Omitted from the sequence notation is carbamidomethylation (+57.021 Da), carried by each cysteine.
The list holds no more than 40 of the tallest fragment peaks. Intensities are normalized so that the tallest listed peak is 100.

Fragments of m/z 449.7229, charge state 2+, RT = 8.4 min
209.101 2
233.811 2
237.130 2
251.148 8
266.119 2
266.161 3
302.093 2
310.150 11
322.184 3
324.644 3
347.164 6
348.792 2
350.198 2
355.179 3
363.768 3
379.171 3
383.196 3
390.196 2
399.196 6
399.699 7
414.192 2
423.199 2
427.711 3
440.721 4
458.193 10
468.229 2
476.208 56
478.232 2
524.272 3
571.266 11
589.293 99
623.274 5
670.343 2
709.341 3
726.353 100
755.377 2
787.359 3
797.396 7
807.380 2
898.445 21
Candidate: TAHLEGDR
Confidence in the match: high
Modifications: none
Formula: C36H59N13O14
Precursor error: +0.9 ppm
Explained intensity: 75%
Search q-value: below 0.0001
From protein: Magnesium and cobalt transport protein CorA (CCNA_03285, A0A0H3CBZ0)
Protein's organism: Caulobacter vibrioides
Precursor neutral mass: 897.431 Da
Fragment matches: 209.101 = internal AH, 251.148 = internal HL, 310.150 = b3, 347.164 = y3, 390.196 = y7-H2O 2+, 399.196 = y7 2+, 440.721 = parent-H2O 2+, 458.193 = y4-H2O, 476.208 = y4, 589.293 = y5, 726.353 = y6, 797.396 = y7

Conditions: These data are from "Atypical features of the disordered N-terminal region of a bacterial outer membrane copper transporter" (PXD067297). This sample is of Caulobacter vibrioides NA1000 origin. Sample conditions: strain: NA1000; medium: PYE. Peptides were produced with trypsin as the protease. Instrument of acquisition: timsTOF Pro.